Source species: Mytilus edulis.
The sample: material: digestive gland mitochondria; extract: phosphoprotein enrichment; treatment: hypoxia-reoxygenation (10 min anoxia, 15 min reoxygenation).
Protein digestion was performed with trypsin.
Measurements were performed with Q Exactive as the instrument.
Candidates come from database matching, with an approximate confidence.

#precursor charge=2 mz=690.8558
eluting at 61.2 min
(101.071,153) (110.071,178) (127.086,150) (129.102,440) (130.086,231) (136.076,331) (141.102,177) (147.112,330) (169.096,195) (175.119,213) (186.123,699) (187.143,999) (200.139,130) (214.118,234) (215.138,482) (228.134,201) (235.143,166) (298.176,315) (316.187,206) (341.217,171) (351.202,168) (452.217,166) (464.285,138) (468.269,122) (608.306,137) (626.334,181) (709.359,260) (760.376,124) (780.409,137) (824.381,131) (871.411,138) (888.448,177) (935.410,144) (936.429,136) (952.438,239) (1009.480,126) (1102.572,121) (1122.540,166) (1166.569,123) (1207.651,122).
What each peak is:
- 101.07: Imm-Q
- 129.10: y1-18
- 130.09: y1-17
- 147.11: y1
- 187.14: a2
- 214.12: internal GVG
- 215.14: b2
- 298.18: b3-18
- 316.19: b3
- 452.22: y4
- 608.31: y6
- 709.36: y7
- 824.38: y8
- 935.41: y9-17
- 952.44: y9
- 1102.57: y11-64
- 1166.57: y11
Top hit: TLTIQDTGVGM(ox)TK
Estimated probability: 0.99
PTMs: oxidation on M11 | Theoretical neutral mass: 1379.6966 Da | Error: +0.3 ppm | Intensity explained: 52% | Backbone bonds with an ion: 8 of 12 | Organism: Mytilus edulis | Neutral mass: 1379.697 Da